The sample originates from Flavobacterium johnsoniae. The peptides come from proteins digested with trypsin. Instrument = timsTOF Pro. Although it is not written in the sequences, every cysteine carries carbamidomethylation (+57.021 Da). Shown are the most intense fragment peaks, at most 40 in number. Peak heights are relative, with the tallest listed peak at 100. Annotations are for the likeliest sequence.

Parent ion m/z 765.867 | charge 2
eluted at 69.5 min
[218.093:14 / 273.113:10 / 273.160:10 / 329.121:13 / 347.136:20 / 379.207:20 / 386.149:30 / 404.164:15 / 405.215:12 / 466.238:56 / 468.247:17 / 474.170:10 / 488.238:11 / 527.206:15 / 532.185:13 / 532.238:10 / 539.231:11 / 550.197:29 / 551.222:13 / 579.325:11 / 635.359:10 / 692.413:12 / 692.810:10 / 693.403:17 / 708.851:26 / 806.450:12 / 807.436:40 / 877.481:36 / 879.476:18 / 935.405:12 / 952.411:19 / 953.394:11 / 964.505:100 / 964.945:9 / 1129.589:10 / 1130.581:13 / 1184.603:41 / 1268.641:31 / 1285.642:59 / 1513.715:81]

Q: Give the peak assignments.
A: y3 at 379.207, y4 at 466.238, y5 at 579.325, y6 at 692.413, y7 at 806.450, y8 at 877.481, y9 at 964.505, y11 at 1184.603, y12 at 1285.642, y13²⁺ at 708.851, b3 at 347.136, b4 at 404.164, b9 at 952.411, y12-NH3 at 1268.641, b3-H2O at 329.121, b4-H2O at 386.149, b5-NH3 at 550.197, b9-NH3 at 935.405, a2 at 218.093

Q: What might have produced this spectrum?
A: NMTGYSANLISGFR
Chance of being right: 0.90

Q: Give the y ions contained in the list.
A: y3, y4, y5, y6, y7, y8, y9, y11, y12 and y13.

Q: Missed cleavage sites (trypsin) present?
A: None.